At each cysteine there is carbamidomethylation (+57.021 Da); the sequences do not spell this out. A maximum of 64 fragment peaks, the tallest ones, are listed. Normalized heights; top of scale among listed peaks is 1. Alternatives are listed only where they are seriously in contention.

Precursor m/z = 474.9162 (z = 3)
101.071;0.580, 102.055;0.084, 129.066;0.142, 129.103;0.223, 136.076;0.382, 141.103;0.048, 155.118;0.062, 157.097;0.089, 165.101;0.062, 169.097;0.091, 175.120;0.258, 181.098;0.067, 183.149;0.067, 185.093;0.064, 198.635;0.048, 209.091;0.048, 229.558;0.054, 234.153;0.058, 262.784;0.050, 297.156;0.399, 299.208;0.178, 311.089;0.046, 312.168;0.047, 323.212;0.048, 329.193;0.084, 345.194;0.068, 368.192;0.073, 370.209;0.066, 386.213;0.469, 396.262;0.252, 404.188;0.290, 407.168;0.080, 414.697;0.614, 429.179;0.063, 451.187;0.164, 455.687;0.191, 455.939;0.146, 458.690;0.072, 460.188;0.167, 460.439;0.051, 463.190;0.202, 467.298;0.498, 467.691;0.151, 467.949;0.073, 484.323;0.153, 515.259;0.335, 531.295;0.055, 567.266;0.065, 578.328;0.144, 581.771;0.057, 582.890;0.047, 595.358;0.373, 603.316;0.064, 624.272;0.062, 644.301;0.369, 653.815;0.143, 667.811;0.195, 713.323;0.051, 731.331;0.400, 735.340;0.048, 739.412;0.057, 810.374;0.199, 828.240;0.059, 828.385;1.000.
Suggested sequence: KVAPAQPSEEGPGR (99%)
Modifications: none
Calculated monoisotopic mass: 1421.7263 Da
Precursor mass error: +0.3 ppm
Share of listed intensity explained: 63%
Cleavages seen: 10 of 13
Organism: Homo sapiens
Precursor neutral mass: 1421.727 Da
What each peak is:
  828.385 y8
  414.697 y8(2+)
  101.071 imm(Q)
  467.298 b5
  386.213 y4
  731.331 y7
  297.156 internal PAQ
  595.358 b6
  644.301 y6
  515.259 y5
  175.120 y1
  396.262 b4
  810.374 y8-H2O
  299.208 b3
  578.328 b6-NH3
  169.097 internal AP
  157.097 internal PS-CO
  329.193 y3
  102.055 imm(E)
  368.192 internal APAQ
  185.093 internal PS
  165.101 y3(2+)
  234.153 b5(2+)
  713.323 y7-H2O
  141.103 b3-H2O(2+)
  198.635 b4(2+)
  312.168 y3-NH3

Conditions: Material from Homo sapiens was analysed. Sample details: run type: fraction series; strain: Hep3B; material: cells; health: hepatocellular carcinoma; method: Q Exactive, data-dependent LC-MS/MS; fraction: fraction 17. The fragments were produced by HCD.